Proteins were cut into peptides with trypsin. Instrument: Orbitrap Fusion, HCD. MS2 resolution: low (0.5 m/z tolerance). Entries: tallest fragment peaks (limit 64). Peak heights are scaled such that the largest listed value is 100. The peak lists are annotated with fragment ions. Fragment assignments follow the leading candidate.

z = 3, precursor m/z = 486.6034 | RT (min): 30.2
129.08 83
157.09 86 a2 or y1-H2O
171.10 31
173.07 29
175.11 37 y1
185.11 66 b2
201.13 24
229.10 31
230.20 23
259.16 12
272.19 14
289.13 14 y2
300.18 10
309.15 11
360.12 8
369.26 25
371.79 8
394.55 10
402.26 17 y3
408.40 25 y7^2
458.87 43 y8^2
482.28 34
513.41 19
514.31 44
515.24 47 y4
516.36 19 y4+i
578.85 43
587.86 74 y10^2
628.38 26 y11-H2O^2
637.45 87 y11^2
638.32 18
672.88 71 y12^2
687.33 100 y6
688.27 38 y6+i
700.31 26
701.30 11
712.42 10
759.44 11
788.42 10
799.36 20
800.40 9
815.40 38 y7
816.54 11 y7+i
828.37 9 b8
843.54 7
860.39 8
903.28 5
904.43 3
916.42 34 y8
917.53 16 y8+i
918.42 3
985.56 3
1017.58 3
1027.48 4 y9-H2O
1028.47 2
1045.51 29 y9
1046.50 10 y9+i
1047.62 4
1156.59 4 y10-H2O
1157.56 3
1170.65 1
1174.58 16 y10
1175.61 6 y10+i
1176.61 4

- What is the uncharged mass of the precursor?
  That works out to 1456.788 Da: (m/z − 1.00728) × 3.

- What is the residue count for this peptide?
  Number of residues: 13.

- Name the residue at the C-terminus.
  Arginine [R].

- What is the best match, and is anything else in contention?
  LAVEETKGDLLNR
Posterior probability: 0.99
Next best: none

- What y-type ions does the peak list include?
  y1, y2, y3, y4, y6, y7, y8, y9, y10, y11 and y12.